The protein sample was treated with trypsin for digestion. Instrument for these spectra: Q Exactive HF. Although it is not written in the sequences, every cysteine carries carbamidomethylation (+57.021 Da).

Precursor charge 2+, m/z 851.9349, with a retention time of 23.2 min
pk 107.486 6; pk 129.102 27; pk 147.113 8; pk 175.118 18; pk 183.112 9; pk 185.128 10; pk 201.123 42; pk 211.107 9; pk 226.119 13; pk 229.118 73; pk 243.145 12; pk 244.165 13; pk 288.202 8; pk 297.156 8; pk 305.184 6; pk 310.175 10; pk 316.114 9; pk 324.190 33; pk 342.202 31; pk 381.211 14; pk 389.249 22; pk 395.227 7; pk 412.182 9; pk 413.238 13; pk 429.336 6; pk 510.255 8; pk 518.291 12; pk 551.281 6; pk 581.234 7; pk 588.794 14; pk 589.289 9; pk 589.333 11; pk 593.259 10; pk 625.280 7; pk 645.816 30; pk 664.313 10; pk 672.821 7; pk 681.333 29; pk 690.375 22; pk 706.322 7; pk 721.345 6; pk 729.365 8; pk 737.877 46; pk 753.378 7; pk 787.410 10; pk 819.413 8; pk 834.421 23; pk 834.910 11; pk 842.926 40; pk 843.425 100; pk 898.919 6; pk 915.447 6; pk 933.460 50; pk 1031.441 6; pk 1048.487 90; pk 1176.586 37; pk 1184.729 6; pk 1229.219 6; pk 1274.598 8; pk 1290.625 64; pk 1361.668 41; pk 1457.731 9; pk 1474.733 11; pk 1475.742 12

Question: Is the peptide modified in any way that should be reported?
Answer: No.

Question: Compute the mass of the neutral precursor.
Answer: It is 1701.855 Da, since (m/z − 1.00728) × 2 gives that value.

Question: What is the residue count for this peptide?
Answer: 15 amino acid residues.

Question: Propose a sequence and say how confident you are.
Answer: EVLANKDNETAETIR
Assignment confidence: firm, 99%
Alternative assignments: none close

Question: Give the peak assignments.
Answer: y1+ 175.118; y2+ 288.202; y3+ 389.249; y4+ 518.291; y5+ 589.333; y6+ 690.375; y7+ 819.413; y8+ 933.460; y9+ 1048.487; y10+ 1176.586; y10++ 588.794; y11+ 1290.625; y11++ 645.816; y12+ 1361.668; y12++ 681.333; y13+ 1474.733; y13++ 737.877; y14++ 787.410; b2+ 229.118; b3+ 342.202; b4+ 413.238; y8-H2O+ 915.447; y12-NH3++ 672.821; y13-NH3+ 1457.731; y13-NH3++ 729.365; b2-H2O+ 211.107; b3-H2O+ 324.190; b4-H2O+ 395.227; b5-NH3+ 510.255; b7-NH3+ 753.378; a2+ 201.123; precursor-H2O++ 842.926; precursor-NH3++ 843.425; internal-LA 185.128; internal-NK 243.145; y13+ iso1 1475.742